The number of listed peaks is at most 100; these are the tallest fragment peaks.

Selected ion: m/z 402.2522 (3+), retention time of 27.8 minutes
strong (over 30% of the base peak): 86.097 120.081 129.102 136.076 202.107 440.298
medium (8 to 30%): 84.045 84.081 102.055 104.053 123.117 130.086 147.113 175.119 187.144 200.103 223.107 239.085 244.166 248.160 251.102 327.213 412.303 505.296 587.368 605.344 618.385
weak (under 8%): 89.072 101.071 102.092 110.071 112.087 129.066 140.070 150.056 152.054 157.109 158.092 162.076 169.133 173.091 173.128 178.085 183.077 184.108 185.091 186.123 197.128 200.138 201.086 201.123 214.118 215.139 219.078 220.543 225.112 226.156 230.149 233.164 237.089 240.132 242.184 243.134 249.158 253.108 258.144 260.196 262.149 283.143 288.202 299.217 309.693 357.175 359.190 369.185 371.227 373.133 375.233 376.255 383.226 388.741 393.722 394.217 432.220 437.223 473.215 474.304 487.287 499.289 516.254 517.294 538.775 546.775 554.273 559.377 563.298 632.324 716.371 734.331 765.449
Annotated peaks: y1 at 147.11, y2 at 248.16, y3 at 376.26, y4 at 505.30, y5 at 618.39, y5 2+ at 309.69, y6 at 765.45, y6 2+ at 383.23, b3 at 327.21, b4 at 440.30, b5 at 587.37, y1-H2O at 129.10, y1-NH3 at 130.09, y2-H2O at 230.15, y4-H2O at 487.29, b2-NH3 2+ at 120.08, a3 at 299.22, a4 at 412.30, internal EKT at 359.19, internal IEK at 371.23, E-H2O immonium at 84.05, K-NH3 immonium at 84.08, L/I immonium at 86.10, E immonium at 102.06, R-NH3 immonium at 112.09
Shortlist:
  RVAIFIEKTK (0.99)
Modifications: none | Error: +0.7 ppm | Matched intensity: 51% | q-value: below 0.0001 | Source protein: Protein RCC2 (RCC2, Q9P258) | Location: 311-320 | Organism: Homo sapiens | Observed mass: 1203.735 Da | Order taken from the database: R1-A3

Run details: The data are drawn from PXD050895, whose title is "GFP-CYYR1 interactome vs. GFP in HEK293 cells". The sample is from Homo sapiens. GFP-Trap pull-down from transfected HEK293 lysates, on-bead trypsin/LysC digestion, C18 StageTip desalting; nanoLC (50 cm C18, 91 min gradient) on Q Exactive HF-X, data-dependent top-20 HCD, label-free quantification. Conditions of this sample: strain: HEK293; material: cell lysate; extract: GFP-Trap affinity pull-down. The proteins were cleaved with trypsin. MS instrument: Q Exactive HF-X | fragmentation: HCD.